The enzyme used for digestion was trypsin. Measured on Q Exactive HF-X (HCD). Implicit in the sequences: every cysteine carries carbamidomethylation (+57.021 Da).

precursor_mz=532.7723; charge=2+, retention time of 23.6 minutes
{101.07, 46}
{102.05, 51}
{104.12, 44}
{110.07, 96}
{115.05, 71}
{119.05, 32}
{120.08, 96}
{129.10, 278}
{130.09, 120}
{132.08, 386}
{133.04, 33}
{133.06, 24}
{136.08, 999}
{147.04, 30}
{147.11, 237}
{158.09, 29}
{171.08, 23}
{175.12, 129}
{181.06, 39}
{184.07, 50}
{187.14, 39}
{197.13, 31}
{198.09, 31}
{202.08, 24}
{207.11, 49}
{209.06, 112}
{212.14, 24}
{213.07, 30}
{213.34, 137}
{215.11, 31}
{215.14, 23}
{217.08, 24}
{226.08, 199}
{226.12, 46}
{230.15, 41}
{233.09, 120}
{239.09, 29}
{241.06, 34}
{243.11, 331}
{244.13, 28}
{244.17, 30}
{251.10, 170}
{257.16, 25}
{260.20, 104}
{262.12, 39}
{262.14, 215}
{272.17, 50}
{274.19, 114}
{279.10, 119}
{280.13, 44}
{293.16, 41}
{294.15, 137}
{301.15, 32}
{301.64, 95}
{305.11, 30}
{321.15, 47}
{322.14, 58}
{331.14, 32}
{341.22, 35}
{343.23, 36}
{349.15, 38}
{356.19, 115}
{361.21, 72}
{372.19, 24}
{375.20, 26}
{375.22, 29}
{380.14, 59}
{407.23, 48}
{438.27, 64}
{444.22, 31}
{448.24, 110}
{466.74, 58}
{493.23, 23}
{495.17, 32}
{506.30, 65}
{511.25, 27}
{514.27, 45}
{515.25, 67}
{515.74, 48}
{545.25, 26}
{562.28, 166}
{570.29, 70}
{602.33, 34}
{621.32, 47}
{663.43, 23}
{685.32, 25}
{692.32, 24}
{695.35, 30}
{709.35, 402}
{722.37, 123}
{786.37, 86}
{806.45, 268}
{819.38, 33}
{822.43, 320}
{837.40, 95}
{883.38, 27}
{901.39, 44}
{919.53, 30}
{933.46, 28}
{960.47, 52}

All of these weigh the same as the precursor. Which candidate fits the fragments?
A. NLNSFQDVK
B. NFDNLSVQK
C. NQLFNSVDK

NQLFNSVDK, option C.

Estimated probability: 0.99
Peaks accounted for: 101.07: imm(Q), 120.08: imm(F), 129.10: y1-H2O, 130.09: y1-NH3, 147.11: y1, 215.11: a2, 226.08: b2-NH3, 243.11: b2, 244.13: y2-H2O, 262.14: y2, 301.15: internal NSV, 331.14: internal FNS-H2O, 349.15: internal FNS, 356.19: b3, 361.21: y3, 375.20: internal LFN, 448.24: y4, 466.74: y8-H2O++, 545.25: y5-NH3, 562.28: y5, 692.32: y6-NH3, 709.35: y6, 822.43: y7